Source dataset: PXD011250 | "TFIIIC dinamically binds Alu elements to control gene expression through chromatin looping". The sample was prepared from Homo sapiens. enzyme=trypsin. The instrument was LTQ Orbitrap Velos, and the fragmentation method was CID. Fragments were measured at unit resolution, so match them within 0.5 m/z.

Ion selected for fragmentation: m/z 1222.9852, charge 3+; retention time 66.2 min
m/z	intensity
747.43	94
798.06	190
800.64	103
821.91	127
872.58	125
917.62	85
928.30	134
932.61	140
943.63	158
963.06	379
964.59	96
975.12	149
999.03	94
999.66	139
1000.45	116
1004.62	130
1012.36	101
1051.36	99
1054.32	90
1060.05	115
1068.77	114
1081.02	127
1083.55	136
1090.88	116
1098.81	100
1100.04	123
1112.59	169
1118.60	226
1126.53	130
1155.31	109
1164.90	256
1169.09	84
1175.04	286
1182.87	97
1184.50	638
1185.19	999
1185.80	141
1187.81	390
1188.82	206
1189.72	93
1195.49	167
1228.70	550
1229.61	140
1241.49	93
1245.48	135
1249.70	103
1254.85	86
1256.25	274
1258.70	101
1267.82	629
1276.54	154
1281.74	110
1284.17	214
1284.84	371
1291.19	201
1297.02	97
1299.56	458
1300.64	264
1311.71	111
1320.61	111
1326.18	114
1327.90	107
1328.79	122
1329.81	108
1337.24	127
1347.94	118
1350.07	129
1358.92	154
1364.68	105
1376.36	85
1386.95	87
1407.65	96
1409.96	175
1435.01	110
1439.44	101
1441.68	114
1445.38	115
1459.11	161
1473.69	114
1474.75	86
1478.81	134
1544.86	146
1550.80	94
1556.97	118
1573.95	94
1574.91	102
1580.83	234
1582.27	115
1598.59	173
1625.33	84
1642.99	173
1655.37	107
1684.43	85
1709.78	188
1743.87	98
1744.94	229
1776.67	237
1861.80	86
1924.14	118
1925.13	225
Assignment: DGLPSTSASAAAAGAAPALYPALGLN(deam)GLPQLGYQAAVLK [moderate, 75%]
Fragment assignments: 872.58 b20++, 1090.88 y10+, 1184.50 b27++ or y23++, 1187.81 y11+, 1188.82 y11+ M+1, 1228.70 b15+, 1229.61 b15+ M+1, 1299.56 b16+, 1409.96 b31++, 1580.83 b19+, 1642.99 y16+ or y35++, 1743.87 b20+, 1776.67 y38++, 1924.14 y19+